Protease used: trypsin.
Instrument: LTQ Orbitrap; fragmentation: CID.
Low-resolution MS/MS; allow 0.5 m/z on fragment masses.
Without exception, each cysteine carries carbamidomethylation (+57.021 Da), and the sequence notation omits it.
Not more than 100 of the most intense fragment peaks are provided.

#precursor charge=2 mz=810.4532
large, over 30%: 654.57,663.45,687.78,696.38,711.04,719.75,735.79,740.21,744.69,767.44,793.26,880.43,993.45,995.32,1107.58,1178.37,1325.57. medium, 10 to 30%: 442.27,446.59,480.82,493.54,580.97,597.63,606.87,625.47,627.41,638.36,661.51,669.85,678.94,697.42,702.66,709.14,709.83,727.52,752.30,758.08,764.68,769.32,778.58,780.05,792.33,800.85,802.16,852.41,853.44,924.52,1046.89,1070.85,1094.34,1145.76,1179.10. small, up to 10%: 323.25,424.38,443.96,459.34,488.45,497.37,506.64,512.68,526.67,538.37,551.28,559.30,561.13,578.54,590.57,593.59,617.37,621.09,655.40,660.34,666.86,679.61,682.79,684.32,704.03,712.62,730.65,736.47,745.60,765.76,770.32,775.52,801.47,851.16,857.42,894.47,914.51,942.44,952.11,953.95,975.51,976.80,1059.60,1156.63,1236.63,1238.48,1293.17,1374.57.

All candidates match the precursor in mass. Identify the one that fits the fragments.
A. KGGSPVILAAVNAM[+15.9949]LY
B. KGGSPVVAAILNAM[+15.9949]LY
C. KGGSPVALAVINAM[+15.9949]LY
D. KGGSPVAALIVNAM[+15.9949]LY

It's B: KGGSPVVAAILNAM[+15.9949]LY. Matching the b and y ions to the spectrum gives 13 for A, 19 for B, 14 for C and 14 for D.

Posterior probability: 90%
Interpreted peaks:
y3 442.27
b7 625.47
y5 627.41
b14²⁺ 663.45
b8 696.38
b8 13C 697.42
b15²⁺ 719.75
y6 740.21
b9 767.44
p-H2O²⁺ 801.47
y7 853.44
b10 880.43
y8 924.52
b11-H2O 975.51
b11 993.45
y9 995.32
y10 1094.34
b12 1107.58
b14 1325.57